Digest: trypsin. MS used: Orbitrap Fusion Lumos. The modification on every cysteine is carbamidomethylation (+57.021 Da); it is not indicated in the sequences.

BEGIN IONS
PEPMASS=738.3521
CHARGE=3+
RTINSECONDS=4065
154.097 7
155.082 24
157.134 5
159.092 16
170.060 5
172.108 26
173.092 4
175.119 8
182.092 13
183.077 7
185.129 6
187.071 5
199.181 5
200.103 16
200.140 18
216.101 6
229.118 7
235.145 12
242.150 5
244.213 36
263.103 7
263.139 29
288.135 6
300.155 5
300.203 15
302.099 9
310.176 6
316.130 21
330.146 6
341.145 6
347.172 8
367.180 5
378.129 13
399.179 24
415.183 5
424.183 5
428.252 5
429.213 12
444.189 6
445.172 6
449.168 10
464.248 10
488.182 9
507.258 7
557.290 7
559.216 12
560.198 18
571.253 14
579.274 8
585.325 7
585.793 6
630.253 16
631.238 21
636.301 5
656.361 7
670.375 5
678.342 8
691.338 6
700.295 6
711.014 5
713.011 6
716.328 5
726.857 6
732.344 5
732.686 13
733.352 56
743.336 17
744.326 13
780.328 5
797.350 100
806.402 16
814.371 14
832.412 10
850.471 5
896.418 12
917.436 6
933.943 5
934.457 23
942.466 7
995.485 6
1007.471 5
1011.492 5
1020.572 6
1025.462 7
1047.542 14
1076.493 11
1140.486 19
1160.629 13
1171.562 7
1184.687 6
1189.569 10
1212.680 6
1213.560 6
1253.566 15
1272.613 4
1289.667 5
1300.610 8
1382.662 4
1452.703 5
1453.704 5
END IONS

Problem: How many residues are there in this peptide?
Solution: 19 residues in total.

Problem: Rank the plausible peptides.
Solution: QAFDDAIAKLDEVPENM(ox)YK (99%)

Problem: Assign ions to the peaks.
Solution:
- int AI-CO, 157.134
- a2, 172.108
- b2-H2O, 182.092
- b2-NH3, 183.077
- int AI, 185.129
- int DA, 187.071
- b2, 200.103
- int AK, 200.140
- int LD, 229.118
- int FD, 263.103
- int DAI, 300.155
- int DDA, 302.099
- y2, 310.176
- b3-NH3, 330.146
- int PEN, 341.145
- b3, 347.172
- y6-CH4SO++, 367.180
- int FDD, 378.129
- y6++, 399.179
- int DDAI, 415.183
- int AKLD, 428.252
- b4-H2O, 444.189
- b4-NH3, 445.172
- int AFDD, 449.168
- int PENM(ox), 488.182
- y4-CH4SO, 507.258
- b5-H2O, 559.216
- b5-NH3, 560.198
- y4, 571.253
- b11-H2O++, 585.793
- b6-H2O, 630.253
- b6-NH3, 631.238
- y5-CH4SO, 636.301
- y11++, 691.338
- y5, 700.295
- y12++, 726.857
- prec-H2O+++, 732.344
- y6-CH4SO, 733.352
- b7-H2O, 743.336
- b7-NH3, 744.326
- y6-NH3, 780.328
- y6, 797.350
- b8-H2O, 814.371
- y7, 896.418
- y16++, 933.943
- b9-H2O, 942.466
- y17++, 1007.471
- y8, 1025.462
- y9-CH4SO, 1076.493
- y9, 1140.486
- b11-NH3, 1171.562
- y10-CH4SO, 1189.569
- y10, 1253.566
- b12-NH3, 1300.610
- y12, 1452.703
- y12 isotope, 1453.704

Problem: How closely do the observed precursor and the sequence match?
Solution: The calculated m/z comes out at 738.3525, for an error of -0.6 ppm.

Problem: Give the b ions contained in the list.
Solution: b2 and b3.

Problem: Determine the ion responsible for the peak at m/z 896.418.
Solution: What appears at m/z 896.418 is y7, namely the last 7 residues (VPENMYK), charge 1+.